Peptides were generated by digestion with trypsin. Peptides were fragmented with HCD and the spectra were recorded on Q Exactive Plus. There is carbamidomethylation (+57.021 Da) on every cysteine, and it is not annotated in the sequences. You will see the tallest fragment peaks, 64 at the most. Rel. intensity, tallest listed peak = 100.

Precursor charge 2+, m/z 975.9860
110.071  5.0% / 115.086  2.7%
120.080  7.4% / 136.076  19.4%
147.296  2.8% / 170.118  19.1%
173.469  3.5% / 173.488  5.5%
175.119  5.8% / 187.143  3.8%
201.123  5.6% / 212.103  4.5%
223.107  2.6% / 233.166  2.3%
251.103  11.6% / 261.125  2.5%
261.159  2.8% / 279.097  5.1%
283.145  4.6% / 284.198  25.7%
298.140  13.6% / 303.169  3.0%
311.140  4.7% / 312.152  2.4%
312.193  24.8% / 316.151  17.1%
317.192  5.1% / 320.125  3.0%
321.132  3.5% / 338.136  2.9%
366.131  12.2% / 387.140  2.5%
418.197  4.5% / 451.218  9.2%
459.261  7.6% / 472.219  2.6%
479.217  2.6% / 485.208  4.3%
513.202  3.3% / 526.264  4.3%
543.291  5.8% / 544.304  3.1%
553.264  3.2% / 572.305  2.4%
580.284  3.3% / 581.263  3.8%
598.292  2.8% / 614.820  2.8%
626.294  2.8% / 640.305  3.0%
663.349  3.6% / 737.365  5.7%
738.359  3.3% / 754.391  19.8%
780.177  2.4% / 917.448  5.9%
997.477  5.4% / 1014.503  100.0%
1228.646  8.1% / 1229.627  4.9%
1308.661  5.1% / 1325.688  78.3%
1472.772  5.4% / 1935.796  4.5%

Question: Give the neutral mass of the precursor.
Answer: The expression (m/z − 1.00728) × 2 evaluates to 1949.957 Da.

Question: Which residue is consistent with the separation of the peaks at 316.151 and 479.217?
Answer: The separation is 163.066, consistent with tyrosine (Y) at residue mass 163.063.

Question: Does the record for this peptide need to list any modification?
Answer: Yes, it is modified: hydroxyisobutyrylation on K7.

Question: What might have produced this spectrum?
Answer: LSDYFPK[hydroxyisobutyryl]PYPNPEAAR [0.90]

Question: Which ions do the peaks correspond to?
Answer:
y1+ 175.119
y3+ 317.192
y5+ 543.291
y7+ 754.391
y8+ 917.448
y9+ 1014.503
y10+ 1228.646
y10++ 614.820
y11+ 1325.688
y11++ 663.349
y12+ 1472.772
b2+ 201.123
b3+ 316.151
b4+ 479.217
b5+ 626.294
y5-NH3+ 526.264
y6-NH3+ 640.305
y7-NH3+ 737.365
y9-NH3+ 997.477
y11-NH3+ 1308.661
b3-H2O+ 298.140
a4+ 451.218
a5+ 598.292
internal PN 212.103
internal DY-CO 251.103
internal PY 261.125
internal DY 279.097
internal YF-CO 283.145
internal PK[hydroxyisobutyryl]-CO 284.198
internal YF 311.140
internal PK[hydroxyisobutyryl] 312.193
internal SDY 366.131
internal FPK[hydroxyisobutyryl] 459.261
internal PYPN 472.219
internal SDYF 513.202
internal PK[hydroxyisobutyryl]PY 572.305
immonium F 120.080
immonium Y 136.076

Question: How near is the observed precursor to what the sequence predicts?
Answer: Taking 975.9834 as the calculated m/z, the error equals +2.6 ppm.

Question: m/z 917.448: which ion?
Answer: The ion observed at m/z 917.448 is y8+. It represents the last 8 residues (YPNPEAAR), charge 1+.